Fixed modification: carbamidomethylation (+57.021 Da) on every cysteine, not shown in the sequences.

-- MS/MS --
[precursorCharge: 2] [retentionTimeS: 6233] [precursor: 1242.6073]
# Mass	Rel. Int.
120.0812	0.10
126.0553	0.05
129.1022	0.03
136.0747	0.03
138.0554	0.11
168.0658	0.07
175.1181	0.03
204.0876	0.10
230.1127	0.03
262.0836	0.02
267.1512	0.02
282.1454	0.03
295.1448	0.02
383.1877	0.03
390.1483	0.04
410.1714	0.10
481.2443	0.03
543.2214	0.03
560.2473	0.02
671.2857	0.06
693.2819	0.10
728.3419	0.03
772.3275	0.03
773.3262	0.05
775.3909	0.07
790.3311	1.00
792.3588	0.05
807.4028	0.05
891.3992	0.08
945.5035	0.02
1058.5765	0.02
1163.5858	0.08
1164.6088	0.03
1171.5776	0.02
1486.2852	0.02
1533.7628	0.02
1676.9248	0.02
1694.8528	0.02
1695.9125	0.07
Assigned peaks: 693.2819 (y6), 790.3311 (y7 +P), 891.3992 (y8 +T), 295.1448 (b2 +FF), 410.1714 (b3 +D), 807.4028 (b7), 1694.8528 (b15), 230.1127 (y2-18), 390.1483 (y3-18), 772.3275 (y7-18), 773.3262 (y7-17), 267.1512 (a2), 262.0836 (int(TC)), 282.1454 (int(PPS)), 543.2214 (int(PPSTC)), 671.2857 (int(PPSTCQ)), 120.0812 (imm(F))
Matches: {"FFDVQLGIKDPSVFTPPSTCQT": "90%"}
Molecular formula: C113H170N26O35S | Theoretical neutral mass: 2483.2043 Da | Mass error: -1.7 ppm | Intensity explained: 65% | Cleavages seen: 6 of 21 | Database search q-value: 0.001 | Observed mass: 2483.200 Da | Cleavage: one end was not made by the enzyme | Stretches of unproven order: V4-G7, I8-F14, P17-T22

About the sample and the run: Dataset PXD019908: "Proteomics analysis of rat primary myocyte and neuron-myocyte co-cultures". This sample is of Rattus norvegicus origin. The study asks how sympathetic neurons affect cardiomyocyte network dynamics and conduction, using neonatal rat cardiomyocyte monocultures and sympathetic stellate neuron–cardiomyocyte co-cultures. Label-free proteomics compared co-cultures with myocyte monocultures. Only the co-culture runs are in this set. Protein cleavage by trypsin. The peptides were measured on Q Exactive.